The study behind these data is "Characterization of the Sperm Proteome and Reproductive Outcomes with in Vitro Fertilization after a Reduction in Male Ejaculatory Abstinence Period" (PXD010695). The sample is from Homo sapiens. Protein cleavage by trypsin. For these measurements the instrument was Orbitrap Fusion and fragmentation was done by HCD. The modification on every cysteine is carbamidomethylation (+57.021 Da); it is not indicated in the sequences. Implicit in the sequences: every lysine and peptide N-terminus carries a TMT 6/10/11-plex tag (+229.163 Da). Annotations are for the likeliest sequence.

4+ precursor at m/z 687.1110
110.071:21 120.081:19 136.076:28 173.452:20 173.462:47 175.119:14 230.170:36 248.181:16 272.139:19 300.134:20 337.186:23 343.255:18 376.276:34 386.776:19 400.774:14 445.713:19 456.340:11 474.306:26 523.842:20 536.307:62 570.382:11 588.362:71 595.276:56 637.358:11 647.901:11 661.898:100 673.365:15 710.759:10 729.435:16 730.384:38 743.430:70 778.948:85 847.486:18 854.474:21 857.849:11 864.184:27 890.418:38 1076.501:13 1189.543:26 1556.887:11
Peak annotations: 110.071 [imm(H)], 120.081 [imm(F)], 136.076 [imm(Y)], 230.170 [intact tag], 272.139 [int(P[Oxidation]W-CO)], 300.134 [int(P[Oxidation]W)], 337.186 [y3(2+)], 376.276 [y1], 400.774 [b3(2+)], 445.713 [y5(2+)], 474.306 [b4(2+)], 523.842 [b5(2+)], 536.307 [y2], 588.362 [b6(2+)], 595.276 [y7(2+)], 661.898 [b7(2+)], 673.365 [y3], 730.384 [y4], 743.430 [b8(2+)], 778.948 [b9(2+)], 890.418 [y5], 1076.501 [y6], 1189.543 [y7], 1556.887 [b9]
Candidates:
1. KNVFVEFYAP[Oxidation]WCGHCK: 0.75
2. KNVFVEFYAPW[Oxidation]CGHCK: 0.15
Species: Homo sapiens